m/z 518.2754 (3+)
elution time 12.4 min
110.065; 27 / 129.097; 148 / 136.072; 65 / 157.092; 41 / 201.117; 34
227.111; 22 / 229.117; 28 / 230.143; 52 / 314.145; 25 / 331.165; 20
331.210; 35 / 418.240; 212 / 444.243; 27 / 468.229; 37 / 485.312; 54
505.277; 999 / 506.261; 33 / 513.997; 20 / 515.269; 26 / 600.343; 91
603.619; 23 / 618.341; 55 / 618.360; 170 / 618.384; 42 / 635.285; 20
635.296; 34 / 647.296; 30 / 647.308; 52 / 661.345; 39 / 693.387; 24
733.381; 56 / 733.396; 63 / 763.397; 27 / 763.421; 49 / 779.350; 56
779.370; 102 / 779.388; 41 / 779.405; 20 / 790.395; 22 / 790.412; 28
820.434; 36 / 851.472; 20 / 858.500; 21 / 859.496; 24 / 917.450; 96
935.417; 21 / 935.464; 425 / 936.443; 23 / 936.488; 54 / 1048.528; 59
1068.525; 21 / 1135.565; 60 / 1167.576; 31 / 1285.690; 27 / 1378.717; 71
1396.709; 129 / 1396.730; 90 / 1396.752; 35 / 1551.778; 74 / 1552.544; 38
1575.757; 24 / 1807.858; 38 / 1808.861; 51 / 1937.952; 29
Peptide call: GVTKVDYGDISSRVG
ID confidence: 0.99
Modified residues: none | Precursor error: +9.7 ppm | Matched intensity: 65% | Bonds covered: 11 of 14 | Neutral mass: 1551.804 Da | Stretches of unproven order: G1-V2, T3-K4, V14-G15
Peak labels: 505.277 y5, 935.464 b9, 418.240 y4, 618.360 y6, 1396.709 y13, 917.450 b9-H2O, 600.343 b6, 1378.717 b13, 1135.565 b11, 1048.528 b10, 733.381 y7, 485.312 b5, 230.143 a3, 157.092 b2, 468.229 b9++, 820.434 b8, 331.210 y3, 201.117 y4-NH3++, 506.261 int(KVDY), 1167.576 y11, 229.117 int(DI), 790.412 y8, 763.397 b7, 444.243 int(TKVD), 936.443 y9-NH3, 1068.525 y10

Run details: The sample was taken from Homo sapiens. Sample conditions: run type: fraction series; strain: IHW09061; material: HLA-homozygous B lymphoblastoid cells; medium: RPMI with 15% fetal bovine serum and sodium pyruvate; extract: HLA-DQ-bound peptides (SPVL3 antibody affinity eluate); fraction: RP-HPLC fraction 19. The analysis was done without digesting the sample with a protease. Measured on TripleTOF 5600.